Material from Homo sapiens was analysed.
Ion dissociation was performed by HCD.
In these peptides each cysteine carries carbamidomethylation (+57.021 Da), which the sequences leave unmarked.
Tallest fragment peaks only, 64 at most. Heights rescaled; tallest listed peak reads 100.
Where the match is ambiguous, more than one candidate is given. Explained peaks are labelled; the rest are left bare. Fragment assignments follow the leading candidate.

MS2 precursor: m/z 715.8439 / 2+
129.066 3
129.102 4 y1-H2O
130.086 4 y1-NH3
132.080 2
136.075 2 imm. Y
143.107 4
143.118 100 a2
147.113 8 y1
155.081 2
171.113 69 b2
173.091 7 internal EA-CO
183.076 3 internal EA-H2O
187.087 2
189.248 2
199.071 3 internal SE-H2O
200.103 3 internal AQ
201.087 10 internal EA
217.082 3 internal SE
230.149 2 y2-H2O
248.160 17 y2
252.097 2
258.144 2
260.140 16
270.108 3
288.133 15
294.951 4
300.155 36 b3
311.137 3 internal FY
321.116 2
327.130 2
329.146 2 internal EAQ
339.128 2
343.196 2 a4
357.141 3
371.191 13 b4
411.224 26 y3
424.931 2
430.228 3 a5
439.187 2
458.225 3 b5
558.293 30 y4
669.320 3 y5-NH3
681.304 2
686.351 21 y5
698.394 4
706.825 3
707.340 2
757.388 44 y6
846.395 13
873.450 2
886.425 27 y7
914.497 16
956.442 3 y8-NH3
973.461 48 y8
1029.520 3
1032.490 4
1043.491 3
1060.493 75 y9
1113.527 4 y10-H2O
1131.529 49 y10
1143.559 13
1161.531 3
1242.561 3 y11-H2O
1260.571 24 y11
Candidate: GIEASSEAQFYTK
Confidence: firm, 99%
Alternative assignments: nothing close
Modified residues: none
Molecular formula: C63H95N15O23
Precursor mass error: +0.5 ppm
Explained intensity: 82%
Protein: BPI fold-containing family B member 1 (BPIFB1, Q8TDL5)
Residues: 379-391
Species: Homo sapiens